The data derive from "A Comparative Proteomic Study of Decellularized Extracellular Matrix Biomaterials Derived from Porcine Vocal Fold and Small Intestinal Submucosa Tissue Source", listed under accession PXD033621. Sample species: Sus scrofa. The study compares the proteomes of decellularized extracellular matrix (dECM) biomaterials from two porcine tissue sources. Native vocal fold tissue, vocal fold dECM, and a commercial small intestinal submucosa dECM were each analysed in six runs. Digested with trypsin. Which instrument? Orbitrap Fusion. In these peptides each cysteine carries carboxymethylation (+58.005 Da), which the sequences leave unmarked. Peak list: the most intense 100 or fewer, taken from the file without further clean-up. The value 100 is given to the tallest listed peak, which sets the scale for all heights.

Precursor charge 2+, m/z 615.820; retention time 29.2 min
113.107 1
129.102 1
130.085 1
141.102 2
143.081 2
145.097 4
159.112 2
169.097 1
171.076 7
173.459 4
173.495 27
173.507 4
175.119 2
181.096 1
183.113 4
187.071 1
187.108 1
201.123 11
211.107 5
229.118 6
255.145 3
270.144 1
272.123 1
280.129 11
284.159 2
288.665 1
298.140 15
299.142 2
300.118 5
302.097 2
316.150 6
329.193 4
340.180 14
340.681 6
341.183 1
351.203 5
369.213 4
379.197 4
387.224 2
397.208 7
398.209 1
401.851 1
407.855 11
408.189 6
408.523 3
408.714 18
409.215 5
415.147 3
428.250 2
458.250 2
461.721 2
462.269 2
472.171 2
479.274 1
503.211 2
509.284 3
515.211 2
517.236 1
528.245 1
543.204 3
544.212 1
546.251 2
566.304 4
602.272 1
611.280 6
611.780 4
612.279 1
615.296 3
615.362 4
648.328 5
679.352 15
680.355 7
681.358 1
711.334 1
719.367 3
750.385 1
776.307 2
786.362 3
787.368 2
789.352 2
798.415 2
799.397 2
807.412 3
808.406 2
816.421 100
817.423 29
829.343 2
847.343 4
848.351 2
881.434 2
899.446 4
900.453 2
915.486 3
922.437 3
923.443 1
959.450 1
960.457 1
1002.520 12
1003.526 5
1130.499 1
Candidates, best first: {"EVSVPAGETSVR": 0.99}
Modified residues: none; Chemical formula: C51H87N15O20; Monoisotopic mass: 1229.6252 Da; Explained intensity: 50%; Bonds covered: 7 of 11; Protein: Collagen alpha-1(VII) chain (COL7A1, A0A8D1EJ20); Residues: 282-293; Species: Sus scrofa; Precursor neutral mass: 1229.625 Da; Order not shown by the fragments: E1-V2, G7-E8, T9-V11
Annotation: internal PA-28 at 141.102; internal VS-28 at 159.112; internal PA at 169.097; y(1) at 175.119; internal GE at 187.071; internal VS at 187.108; a(2) at 201.123; b(2)-18 at 211.107; b(2) at 229.118; internal SVP at 284.159; b(3)-18 at 298.140; b(3)-18 isotope at 299.142; b(3) at 316.150; b(4)-18 at 397.208; b(4)-18 isotope at 398.209; y(8)^2 at 408.714; y(8)^2 isotope at 409.215; y(9)^2 at 458.250; y(4) at 462.269; y(6) at 648.328; y(7) at 719.367; y(8)-18 at 798.415; y(8)-17 at 799.397; y(8) at 816.421; y(8) isotope at 817.423; y(9) at 915.486; y(10) at 1002.520; y(10) isotope at 1003.526